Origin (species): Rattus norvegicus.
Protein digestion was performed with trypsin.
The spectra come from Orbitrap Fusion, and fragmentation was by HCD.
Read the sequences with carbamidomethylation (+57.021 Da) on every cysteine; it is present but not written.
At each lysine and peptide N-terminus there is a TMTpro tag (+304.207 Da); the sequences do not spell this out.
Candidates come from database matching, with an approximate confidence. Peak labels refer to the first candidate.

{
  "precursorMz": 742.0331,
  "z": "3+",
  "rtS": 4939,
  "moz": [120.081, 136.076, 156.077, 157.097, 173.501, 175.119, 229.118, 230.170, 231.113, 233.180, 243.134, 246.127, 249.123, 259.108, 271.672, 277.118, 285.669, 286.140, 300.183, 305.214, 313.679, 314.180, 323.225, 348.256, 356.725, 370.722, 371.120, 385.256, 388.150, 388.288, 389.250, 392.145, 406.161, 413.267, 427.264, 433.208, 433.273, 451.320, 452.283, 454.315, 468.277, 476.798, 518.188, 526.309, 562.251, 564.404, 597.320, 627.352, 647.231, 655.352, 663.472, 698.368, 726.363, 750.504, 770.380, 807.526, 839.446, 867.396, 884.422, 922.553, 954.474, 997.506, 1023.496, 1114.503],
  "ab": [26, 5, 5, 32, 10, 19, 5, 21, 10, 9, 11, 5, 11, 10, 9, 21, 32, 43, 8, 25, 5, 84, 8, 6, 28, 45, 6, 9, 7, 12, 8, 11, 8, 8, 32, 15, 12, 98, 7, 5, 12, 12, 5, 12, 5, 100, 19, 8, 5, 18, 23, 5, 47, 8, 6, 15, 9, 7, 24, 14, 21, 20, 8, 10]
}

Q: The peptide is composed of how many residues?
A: It contains 15 residues.

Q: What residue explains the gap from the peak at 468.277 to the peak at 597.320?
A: The step is 129.043; glutamate (E) has residue mass 129.043 and matches it.

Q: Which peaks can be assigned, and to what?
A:
  175.119 y1
  389.250 y3
  526.309 y4
  655.352 y5
  770.380 y6
  884.422 y7
  997.506 y8
  468.277 b1
  597.320 b2
  726.363 b3
  839.446 b4
  954.474 b5
  1114.503 b6
  867.396 y7-NH3
  698.368 a3
  518.188 int(EIDC)
  136.076 Y immonium
  305.214 cleaved tag

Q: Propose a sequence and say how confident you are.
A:
1. YEEIDCLINDEHTIR 99%

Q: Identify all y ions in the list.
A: y1, y3, y4, y5, y6, y7 and y8.

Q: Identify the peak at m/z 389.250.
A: m/z 389.250, ion y3, the last 3 residues (TIR), charge 1+.

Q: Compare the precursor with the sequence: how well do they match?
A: m/z calculated: 742.0340. Resulting error: -1.2 ppm.

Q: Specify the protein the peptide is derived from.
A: heparosan-N-sulfate-glucuronate 5-epimerase (Glce, A6J572), residues 104 to 118 (shared; other genes: 1).